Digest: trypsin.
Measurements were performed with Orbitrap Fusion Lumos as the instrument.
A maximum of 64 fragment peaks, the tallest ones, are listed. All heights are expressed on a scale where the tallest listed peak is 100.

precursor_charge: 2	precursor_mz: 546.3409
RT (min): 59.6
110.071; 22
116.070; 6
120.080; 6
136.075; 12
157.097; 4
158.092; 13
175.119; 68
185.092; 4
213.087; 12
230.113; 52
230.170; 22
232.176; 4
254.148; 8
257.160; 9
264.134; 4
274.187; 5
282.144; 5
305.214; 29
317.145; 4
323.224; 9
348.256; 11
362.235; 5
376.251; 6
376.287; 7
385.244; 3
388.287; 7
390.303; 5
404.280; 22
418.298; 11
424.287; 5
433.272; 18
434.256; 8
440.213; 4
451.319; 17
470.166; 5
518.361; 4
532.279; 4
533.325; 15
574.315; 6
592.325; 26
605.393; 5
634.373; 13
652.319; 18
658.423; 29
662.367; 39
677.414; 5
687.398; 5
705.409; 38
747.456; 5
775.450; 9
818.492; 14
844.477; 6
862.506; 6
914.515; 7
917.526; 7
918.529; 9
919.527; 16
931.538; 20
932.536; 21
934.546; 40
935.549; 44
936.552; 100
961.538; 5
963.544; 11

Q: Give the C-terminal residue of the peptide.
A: R, that is, arginine.

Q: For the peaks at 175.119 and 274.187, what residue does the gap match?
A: The difference is 99.068, which corresponds to valine (V), residue mass 99.068.

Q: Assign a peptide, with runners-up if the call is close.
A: (+304.21)-EGTLIVR, near certain

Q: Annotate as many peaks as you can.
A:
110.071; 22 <unknown>
116.070; 6 <unknown>
120.080; 6 <unknown>
136.075; 12 <unknown>
157.097; 4 <unknown>
158.092; 13 <y1-NH3>
175.119; 68 <y1>
185.092; 4 <unknown>
213.087; 12 <unknown>
230.113; 52 <unknown>
230.170; 22 <unknown>
232.176; 4 <unknown>
254.148; 8 <unknown>
257.160; 9 <y2-NH3>
264.134; 4 <unknown>
274.187; 5 <y2>
282.144; 5 <unknown>
305.214; 29 <tag ion>
317.145; 4 <unknown>
323.224; 9 <unknown>
348.256; 11 <unknown>
362.235; 5 <unknown>
376.251; 6 <unknown>
376.287; 7 <unknown>
385.244; 3 <internal GTLI>
388.287; 7 <unknown>
390.303; 5 <unknown>
404.280; 22 <unknown>
418.298; 11 <unknown>
424.287; 5 <unknown>
433.272; 18 <unknown>
434.256; 8 <b1>
440.213; 4 <unknown>
451.319; 17 <unknown>
470.166; 5 <unknown>
518.361; 4 <unknown>
532.279; 4 <unknown>
533.325; 15 <unknown>
574.315; 6 <b3-H2O>
592.325; 26 <b3>
605.393; 5 <unknown>
634.373; 13 <unknown>
652.319; 18 <unknown>
658.423; 29 <y6>
662.367; 39 <unknown>
677.414; 5 <a4>
687.398; 5 <b4-H2O>
705.409; 38 <b4>
747.456; 5 <unknown>
775.450; 9 <unknown>
818.492; 14 <b5>
844.477; 6 <unknown>
862.506; 6 <unknown>
914.515; 7 <unknown>
917.526; 7 <unknown>
918.529; 9 <unknown>
919.527; 16 <unknown>
931.538; 20 <unknown>
932.536; 21 <unknown>
934.546; 40 <unknown>
935.549; 44 <unknown>
936.552; 100 <unknown>
961.538; 5 <unknown>
963.544; 11 <unknown>

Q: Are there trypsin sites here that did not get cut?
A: Zero.

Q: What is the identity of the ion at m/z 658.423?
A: m/z: 658.423 | Ion: y6 | Description: the last 6 residues (GTLIVR), charge 1+

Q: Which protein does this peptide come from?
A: Ryanodine receptor 3 (Ryr3, A2AGL3), residues 3706 to 3712; it is shared, with other genes numbering 2.